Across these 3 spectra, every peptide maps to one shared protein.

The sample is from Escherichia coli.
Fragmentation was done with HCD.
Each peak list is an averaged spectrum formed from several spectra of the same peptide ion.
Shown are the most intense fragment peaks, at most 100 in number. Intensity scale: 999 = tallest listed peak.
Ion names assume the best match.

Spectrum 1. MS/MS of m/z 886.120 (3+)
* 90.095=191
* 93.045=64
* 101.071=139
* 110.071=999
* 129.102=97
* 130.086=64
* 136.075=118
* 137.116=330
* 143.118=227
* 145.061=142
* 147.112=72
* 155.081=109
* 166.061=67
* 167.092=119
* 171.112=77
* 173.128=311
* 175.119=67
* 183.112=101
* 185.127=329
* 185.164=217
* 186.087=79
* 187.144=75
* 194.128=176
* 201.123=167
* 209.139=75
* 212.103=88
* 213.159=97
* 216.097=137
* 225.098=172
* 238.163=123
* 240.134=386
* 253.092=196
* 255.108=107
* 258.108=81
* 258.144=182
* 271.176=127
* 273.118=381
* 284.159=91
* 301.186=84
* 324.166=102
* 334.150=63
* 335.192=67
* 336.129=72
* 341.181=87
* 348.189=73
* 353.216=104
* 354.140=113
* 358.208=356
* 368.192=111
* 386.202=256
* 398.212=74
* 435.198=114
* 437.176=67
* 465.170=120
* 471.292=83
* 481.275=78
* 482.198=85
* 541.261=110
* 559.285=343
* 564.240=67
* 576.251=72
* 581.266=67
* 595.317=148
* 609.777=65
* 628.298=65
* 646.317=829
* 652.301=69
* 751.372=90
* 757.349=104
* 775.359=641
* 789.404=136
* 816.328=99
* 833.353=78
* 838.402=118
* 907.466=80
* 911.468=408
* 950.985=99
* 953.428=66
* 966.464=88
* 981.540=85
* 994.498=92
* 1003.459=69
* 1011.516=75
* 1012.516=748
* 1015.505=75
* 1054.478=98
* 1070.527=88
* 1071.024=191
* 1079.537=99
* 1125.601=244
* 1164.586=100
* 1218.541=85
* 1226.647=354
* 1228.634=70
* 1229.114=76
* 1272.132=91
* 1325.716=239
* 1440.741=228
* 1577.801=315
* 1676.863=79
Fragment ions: 185.127 y1 +R[Label:13C(6)15N(4)]; 348.189 y2 +Y; 559.285 y4 +PN; 646.317 y5 +S; 775.359 y6 +E; 911.468 y7 +K[Label:13C(6)15N(2)]; 1012.516 y8 +T; 1125.601 y9 +I; 1226.647 y10 +T; 1325.716 y11 +V; 1440.741 y12 +D; 1577.801 y13 +H; 789.404 y13^2; 1676.863 y14 +V; 907.466 y15^2 +H; 950.985 y16^2 +S; 1015.505 y17^2 +E; 1164.586 y20^2 +GIQ; 1272.132 y23^2 +SGA; 201.123 b2 +IS; 258.144 b3 +G; 386.202 b5 +AG; 1079.537 b11; 757.349 y6-H2O; 994.498 y8-H2O; 1070.527 y18-H2O^2; 1071.024 y18-NH3^2; 183.112 b2-H2O; 240.134 b3-H2O; 368.192 b5-H2O; 481.275 b6-H2O; 173.128 a2; 358.208 a5; 143.118 int. GI-CO; 145.061 int. SG; 171.112 int. GI; 186.087 int. GAG; 212.103 int. PN; 216.097 int. SGA; 225.098 int. SH; 238.163 int. TK[Label:13C(6)15N(2)]; 253.092 int. HD; 258.108 int. QE; 273.118 int. SGAG; 324.166 int. SHV; 336.129 int. ESH-H2O; 354.140 int. ESH; 482.198 int. QESH; 101.071 imm(Q); 110.071 imm(H); 136.075 imm(Y)
Best match: ISGAGIQESHVHDVTITK[Label:13C(6)15N(2)]ESPNYR[Label:13C(6)15N(4)]
Confidence: 0.99

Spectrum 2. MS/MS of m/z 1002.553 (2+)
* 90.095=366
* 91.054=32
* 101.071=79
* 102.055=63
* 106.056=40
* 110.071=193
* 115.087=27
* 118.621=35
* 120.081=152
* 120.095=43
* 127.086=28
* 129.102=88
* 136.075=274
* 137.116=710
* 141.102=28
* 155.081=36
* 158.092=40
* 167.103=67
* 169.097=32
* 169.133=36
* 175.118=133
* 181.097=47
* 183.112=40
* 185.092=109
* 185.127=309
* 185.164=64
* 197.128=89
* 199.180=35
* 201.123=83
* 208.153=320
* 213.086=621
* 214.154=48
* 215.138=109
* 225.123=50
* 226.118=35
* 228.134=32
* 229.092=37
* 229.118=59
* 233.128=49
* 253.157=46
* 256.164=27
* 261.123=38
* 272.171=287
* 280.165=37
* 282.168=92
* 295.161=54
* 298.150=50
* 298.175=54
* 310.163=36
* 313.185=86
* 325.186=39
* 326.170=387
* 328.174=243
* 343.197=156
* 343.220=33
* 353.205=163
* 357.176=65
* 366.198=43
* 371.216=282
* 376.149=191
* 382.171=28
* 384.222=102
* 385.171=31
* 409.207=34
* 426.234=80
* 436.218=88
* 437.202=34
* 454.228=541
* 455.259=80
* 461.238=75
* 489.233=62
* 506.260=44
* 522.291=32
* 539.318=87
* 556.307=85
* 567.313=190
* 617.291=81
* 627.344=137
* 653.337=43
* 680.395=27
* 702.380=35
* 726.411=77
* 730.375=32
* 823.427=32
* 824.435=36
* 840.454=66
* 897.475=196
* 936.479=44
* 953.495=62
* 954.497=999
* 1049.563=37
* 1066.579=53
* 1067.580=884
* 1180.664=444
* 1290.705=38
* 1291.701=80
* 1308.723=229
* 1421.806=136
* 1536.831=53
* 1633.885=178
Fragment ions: 185.127 y1 +R[Label:13C(6)15N(4)]; 256.164 y2 +A; 313.185 y3 +G; 384.222 y4 +A; 455.259 y5 +A; 556.307 y6 +T; 627.344 y7 +A; 726.411 y8 +V; 840.454 y9 +N; 897.475 y10 +G; 954.497 y11 +G; 1067.580 y12 +I; 1180.664 y13 +I; 1308.723 y14 +Q; 1421.806 y15 +L; 1536.831 y16 +D; 1633.885 y17 +P; 208.153 b2 +AK[Label:13C(6)15N(2)]; 371.216 b3 +Y; 824.435 b7; 823.427 y9-NH3; 936.479 y11-H2O; 1049.563 y12-H2O; 1290.705 y14-H2O; 1291.701 y14-NH3; 353.205 b3-H2O; 343.220 a3; 185.092 int. PD-CO; 201.123 int. DL-CO; 213.086 int. PD; 228.134 int. IGG; 229.092 int. GGN; 229.118 int. DL; 233.128 int. YP-CO; 261.123 int. YP; 326.170 int. PDL; 343.197 int. VATA; 357.176 int. DLQ; 376.149 int. YPD; 454.228 int. PDLQ; 489.233 int. YPDL; 567.313 int. PDLQI; 680.395 int. PDLQII; 101.071 imm(Q); 136.075 imm(Y)
Best match: AK[Label:13C(6)15N(2)]YPDLQIIGGNVATAAGAR[Label:13C(6)15N(4)]
Confidence: 0.99

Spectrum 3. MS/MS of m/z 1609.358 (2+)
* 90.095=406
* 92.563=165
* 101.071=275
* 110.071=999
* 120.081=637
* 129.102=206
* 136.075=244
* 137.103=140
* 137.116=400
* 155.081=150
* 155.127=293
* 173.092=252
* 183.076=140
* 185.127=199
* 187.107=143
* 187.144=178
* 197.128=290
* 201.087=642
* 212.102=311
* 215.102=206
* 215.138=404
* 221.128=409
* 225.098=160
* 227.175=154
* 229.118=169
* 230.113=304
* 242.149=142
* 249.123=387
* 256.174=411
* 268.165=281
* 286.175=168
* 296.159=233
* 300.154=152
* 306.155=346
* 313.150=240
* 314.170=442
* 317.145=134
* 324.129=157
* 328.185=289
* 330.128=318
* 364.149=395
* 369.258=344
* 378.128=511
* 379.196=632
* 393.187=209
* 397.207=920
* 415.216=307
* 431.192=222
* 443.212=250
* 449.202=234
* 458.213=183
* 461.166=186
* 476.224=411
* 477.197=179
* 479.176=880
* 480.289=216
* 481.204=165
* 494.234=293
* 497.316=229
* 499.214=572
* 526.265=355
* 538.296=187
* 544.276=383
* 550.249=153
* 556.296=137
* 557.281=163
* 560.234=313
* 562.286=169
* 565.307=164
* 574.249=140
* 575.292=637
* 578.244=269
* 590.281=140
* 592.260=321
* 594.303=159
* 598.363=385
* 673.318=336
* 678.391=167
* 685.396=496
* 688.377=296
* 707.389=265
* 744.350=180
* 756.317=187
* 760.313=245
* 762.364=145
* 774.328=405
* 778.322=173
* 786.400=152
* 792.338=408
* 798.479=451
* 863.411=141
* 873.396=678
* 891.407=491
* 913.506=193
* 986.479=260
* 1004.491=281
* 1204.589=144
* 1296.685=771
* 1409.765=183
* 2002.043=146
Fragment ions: 155.127 y1 +K[Label:13C(6)15N(2)]; 256.174 y2 +T; 369.258 y3 +L; 497.316 y4 +Q; 598.363 y5 +T; 685.396 y6 +S; 798.479 y7 +L; 913.506 y8 +D; 1296.685 y12; 1409.765 y13 +L; 201.087 b2 +EA; 314.170 b3 +L; 415.216 b4 +T; 562.286 b5 +F; 792.338 b7 +DD; 891.407 b8 +V; 1004.491 b9 +L; 137.116 y1-H2O; 480.289 y4-NH3; 183.076 b2-H2O; 296.159 b3-H2O; 397.207 b4-H2O; 544.276 b5-H2O; 774.328 b7-H2O; 873.396 b8-H2O; 986.479 b9-H2O; 173.092 a2; 286.175 a3; 863.411 a8; 268.165 int. VPA; 300.154 int. ADL; 306.155 int. PAH; 313.150 int. PNT; 317.145 int. STQ; 328.185 int. DVL; 330.128 int. DDV; 364.149 int. TFD; 378.128 int. FDD; 393.187 int. PAHS; 443.212 int. DDVL; 477.197 int. FDDV; 479.176 int. TFDD; 494.234 int. PAHST; 499.214 int. PNTAD; 101.071 imm(Q); 110.071 imm(H); 120.081 imm(F)
Best match: EALTFDDVLLVPAHSTVLPNTADLSTQLTK[Label:13C(6)15N(2)]
Confidence: 0.99

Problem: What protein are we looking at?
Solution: Inosine-5'-monophosphate dehydrogenase (guaB, P0ADG7).

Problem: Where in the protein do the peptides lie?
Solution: EALTFDDVLLVPAHSTVLPNTADLSTQLTK (7-36), AKYPDLQIIGGNVATAAGAR (266-285), ISGAGIQESHVHDVTITKESPNYR (462-485).

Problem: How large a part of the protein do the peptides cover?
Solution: Residue count: 74 covered of 488 total (15%).